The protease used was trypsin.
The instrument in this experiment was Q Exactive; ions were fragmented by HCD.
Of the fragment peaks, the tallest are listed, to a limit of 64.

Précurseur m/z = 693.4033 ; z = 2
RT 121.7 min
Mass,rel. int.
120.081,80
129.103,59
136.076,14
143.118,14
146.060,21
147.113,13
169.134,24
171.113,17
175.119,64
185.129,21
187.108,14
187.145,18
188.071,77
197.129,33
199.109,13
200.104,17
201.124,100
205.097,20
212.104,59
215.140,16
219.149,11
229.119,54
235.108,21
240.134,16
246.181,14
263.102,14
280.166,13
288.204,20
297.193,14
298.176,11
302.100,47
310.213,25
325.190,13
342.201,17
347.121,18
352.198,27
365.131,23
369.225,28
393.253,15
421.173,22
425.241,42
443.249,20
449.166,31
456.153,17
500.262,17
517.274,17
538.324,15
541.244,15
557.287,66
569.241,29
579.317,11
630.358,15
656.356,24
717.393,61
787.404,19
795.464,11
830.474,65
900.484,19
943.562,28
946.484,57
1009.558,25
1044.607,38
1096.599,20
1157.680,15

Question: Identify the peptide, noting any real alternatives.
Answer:
* DILTLISIVQDR, probability 99%

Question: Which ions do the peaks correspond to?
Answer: a2 = 201.124, y7 = 830.474, y1 = 175.119, y6 = 717.393, b2 = 229.119, b4-H2O = 425.241, y9 = 1044.607, y8 = 943.562, b4 = 443.249, y4 = 517.274, b3 = 342.201, b5-H2O = 538.324, y5 = 630.358

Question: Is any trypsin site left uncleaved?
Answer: Zero missed sites.

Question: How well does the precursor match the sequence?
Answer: The deviation from the calculated m/z of 693.4036 is -0.4 ppm.

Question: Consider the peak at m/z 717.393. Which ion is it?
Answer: The ion at m/z 717.393 is y6, corresponding to the last 6 residues (SIVQDR), charge 1+.

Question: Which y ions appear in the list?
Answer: y1, y4, y5, y6, y7, y8 and y9.